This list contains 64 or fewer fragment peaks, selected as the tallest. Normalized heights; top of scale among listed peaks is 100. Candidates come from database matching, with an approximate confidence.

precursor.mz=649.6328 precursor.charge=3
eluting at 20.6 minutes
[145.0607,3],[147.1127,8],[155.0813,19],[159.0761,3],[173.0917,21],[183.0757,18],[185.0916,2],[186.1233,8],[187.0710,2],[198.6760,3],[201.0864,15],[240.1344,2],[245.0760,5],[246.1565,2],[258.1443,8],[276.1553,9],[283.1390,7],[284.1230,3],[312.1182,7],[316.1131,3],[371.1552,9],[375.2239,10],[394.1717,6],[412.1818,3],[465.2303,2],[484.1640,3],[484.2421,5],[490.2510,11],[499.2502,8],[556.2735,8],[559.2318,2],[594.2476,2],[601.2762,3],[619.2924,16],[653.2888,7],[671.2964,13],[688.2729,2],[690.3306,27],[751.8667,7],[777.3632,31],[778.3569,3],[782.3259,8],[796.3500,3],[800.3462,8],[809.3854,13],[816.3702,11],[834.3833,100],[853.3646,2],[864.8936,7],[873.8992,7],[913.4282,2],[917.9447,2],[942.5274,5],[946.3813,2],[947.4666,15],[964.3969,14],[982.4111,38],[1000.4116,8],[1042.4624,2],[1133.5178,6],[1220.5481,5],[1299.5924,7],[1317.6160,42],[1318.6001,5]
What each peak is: 147.1127 y1 | 276.1553 y2 | 375.2239 y3 | 490.2510 y4 | 619.2924 y5 | 690.3306 y6 | 777.3632 y7 | 834.3833 y8 | 947.4666 y9 | 1317.6160 y13 | 751.8667 y15++ | 809.3854 y16++ | 873.8992 y17++ | 201.0864 b2 | 1000.4116 b10 | 258.1443 y2-H2O | 601.2762 y5-H2O | 816.3702 y8-H2O | 465.2303 y9-H2O++ | 1299.5924 y13-H2O | 864.8936 y17-H2O++ | 183.0757 b2-H2O | 312.1182 b3-H2O | 484.1640 b5-H2O | 796.3500 b8-H2O | 853.3646 b9-H2O | 982.4111 b10-H2O | 173.0917 a2 | 145.0607 internal SG | 159.0761 internal SA | 185.0916 internal PS | 186.1233 internal GK | 187.0710 internal GE | 245.0760 internal ED | 316.1131 internal AED | 371.1552 internal PSGE | 484.2421 internal PSGEL
Suggested sequence: EAEDGKPSGELGSAEDVEK (prob. 0.99)
PTMs: none; Precursor error: +0.7 ppm; Cleavages seen: 13 of 18; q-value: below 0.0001; Protein match: M protein repeat protein (SMACR_04017, A0A8S8ZKF5); Position in protein: 197-215; Organism: Sordaria macrospora; Stretches of unproven order: E1-A2, G5-K6, P7-E10

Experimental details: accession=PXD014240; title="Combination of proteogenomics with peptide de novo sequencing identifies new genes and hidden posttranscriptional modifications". The sample was obtained from Sordaria macrospora. Digest: trypsin.